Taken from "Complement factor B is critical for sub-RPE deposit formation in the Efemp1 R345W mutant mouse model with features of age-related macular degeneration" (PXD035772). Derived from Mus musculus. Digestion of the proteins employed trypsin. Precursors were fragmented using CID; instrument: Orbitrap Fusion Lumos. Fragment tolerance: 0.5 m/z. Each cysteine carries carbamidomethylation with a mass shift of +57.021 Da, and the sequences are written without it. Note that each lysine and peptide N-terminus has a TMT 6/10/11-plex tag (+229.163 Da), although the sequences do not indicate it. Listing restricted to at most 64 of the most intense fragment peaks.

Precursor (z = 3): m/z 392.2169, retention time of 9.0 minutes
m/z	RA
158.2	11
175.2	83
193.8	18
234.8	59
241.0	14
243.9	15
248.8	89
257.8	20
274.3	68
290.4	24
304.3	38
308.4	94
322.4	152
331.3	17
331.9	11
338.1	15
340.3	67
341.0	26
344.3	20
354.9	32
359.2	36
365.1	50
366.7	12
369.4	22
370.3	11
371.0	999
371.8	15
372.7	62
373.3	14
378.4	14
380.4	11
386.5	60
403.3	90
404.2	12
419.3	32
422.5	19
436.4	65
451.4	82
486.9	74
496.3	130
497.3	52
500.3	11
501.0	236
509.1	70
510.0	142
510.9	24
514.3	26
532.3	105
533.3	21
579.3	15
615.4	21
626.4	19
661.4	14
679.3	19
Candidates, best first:
1) RQEEVER - uncertain, 60%
2) RQEELDR - outside chance, 25%
3) EQREVER - outside chance, 10%
Peaks accounted for (first sequence): 175.2 is y1, 248.8 is b2-H2O^2, 304.3 is y2, 322.4 is b3^2 or y5-H2O^2, 403.3 is y3, 404.2 is y3 M+1, 436.4 is b5^2, 496.3 is b2-H2O, 501.0 is b6^2, 532.3 is y4, 533.3 is y4 M+1, 615.4 is a3